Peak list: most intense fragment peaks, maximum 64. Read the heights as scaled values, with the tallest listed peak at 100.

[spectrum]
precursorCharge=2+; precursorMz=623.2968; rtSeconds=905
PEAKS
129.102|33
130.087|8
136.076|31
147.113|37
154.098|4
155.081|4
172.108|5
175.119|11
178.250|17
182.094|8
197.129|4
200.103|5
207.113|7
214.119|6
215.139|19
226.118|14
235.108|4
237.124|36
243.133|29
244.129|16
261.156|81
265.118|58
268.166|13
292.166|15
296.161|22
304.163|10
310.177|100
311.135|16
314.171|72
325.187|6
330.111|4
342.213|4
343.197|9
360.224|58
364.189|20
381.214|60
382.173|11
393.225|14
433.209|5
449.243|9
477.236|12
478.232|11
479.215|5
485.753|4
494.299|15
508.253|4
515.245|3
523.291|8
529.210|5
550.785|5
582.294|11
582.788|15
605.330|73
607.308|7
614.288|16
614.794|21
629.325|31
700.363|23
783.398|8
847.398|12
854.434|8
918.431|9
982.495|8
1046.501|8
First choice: QAQAM[Oxidation]APVEER
Assignment confidence: 0.99
Calculated mass: 1244.5819 Da; Explained intensity: 18%; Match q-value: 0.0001; Residues whose order the peaks leave open: Q1-A2, P7-V8
Interpreted peaks: 172.108 a2, 175.119 y1, 182.094 b2-H2O, 200.103 b2, 304.163 y2, 311.135 b3-NH3, 382.173 b4-NH3, 433.209 y3, 515.245 y4-NH3, 529.210 b5-NH3, 614.288 precursor-H2O^2, 614.794 precursor-H2O^2+i, 629.325 y5, 700.363 y6, 783.398 y7-CH4SO, 847.398 y7, 854.434 y8-CH4SO, 918.431 y8, 982.495 y9-CH4SO, 1046.501 y9

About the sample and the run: Sample organism: Moorella thermoacetica ATCC 39073. Conditions of this sample: strain: ATCC 39073. Protein cleavage by trypsin. Fragmentation was carried out by HCD, with Orbitrap Fusion Lumos as the instrument.